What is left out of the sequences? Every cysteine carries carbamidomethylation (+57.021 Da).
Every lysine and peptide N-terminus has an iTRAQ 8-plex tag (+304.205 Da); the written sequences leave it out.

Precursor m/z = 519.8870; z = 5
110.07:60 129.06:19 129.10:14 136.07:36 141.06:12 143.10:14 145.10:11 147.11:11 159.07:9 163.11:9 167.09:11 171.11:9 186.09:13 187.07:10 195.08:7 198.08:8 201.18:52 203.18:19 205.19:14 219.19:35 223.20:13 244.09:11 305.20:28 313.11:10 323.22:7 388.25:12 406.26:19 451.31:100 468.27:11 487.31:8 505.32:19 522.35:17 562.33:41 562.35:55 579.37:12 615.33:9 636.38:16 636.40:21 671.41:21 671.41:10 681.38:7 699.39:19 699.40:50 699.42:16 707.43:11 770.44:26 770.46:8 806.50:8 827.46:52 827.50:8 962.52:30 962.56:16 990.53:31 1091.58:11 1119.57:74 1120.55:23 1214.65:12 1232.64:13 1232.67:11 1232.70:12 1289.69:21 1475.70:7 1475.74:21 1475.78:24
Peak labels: 110.07 -> imm(H), 136.07 -> imm(Y), 186.09 -> internal AGG, 187.07 -> internal AD, 406.26 -> b1, 451.31 -> y1, 487.31 -> b2-H2O, 505.32 -> b2, 522.35 -> y2, 562.35 -> b3, 579.37 -> y3, 636.40 -> y4, 671.41 -> a4, 699.40 -> b4, 707.43 -> y5, 770.44 -> b5, 806.50 -> y6, 827.46 -> b6, 990.53 -> b7, 1119.57 -> b8, 1214.65 -> b9-H2O, 1232.67 -> b9, 1289.69 -> b10, 1475.74 -> b12
What it could be:
1. TVGHAGYELGADASGVVAGGAK | 99%
PTMs: only the fixed ones | Calculated mass: 2594.3914 Da | Error: +2.8 ppm | Share of listed intensity explained: 53% | Bond coverage: 17 of 21 | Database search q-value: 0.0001 | Neutral mass: 2594.399 Da | Order taken from the database: A11-D12, A13-V16

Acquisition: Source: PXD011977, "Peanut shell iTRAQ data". The material is from Arachis hypogaea. Proteins were subjected to digestion with trypsin. Measurements were performed with TripleTOF 5600 as the instrument.